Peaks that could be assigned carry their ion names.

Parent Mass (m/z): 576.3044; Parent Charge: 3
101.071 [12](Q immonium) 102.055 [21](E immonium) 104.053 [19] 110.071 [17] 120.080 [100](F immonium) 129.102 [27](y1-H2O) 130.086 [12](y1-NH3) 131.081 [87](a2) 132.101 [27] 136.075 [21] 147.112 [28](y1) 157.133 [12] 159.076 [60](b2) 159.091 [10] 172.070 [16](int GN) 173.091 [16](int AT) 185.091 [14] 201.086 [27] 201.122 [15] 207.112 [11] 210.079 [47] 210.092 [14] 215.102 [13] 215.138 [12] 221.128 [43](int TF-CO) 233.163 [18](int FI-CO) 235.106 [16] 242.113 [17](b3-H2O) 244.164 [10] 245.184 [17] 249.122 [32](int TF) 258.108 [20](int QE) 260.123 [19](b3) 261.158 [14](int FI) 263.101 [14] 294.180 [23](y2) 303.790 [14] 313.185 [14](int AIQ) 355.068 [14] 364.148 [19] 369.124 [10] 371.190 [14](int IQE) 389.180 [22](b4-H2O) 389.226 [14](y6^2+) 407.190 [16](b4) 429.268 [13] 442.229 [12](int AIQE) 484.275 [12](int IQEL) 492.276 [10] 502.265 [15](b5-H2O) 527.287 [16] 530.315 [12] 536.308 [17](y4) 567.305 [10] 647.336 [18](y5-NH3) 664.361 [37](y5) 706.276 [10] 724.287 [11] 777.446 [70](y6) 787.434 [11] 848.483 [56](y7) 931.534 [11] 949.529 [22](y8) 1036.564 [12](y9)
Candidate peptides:
1. SATFIGNSTAIQELFK - high, 99%
Formula: C78H123N19O25 | Calculated monoisotopic mass: 1725.8938 Da | Error: -1.4 ppm | Intensity explained: 66% | Cleavages seen: 11 of 15 | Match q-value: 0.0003 | Neutral mass: 1725.891 Da | Termini: one end was not made by the enzyme

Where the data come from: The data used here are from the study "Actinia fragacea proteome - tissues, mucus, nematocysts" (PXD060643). Sample species: Actinia fragacea. Conditions of this sample: extract: SDT buffer protein extract, trypsin digest. Protein cleavage by trypsin. Setup: Q Exactive HF, HCD.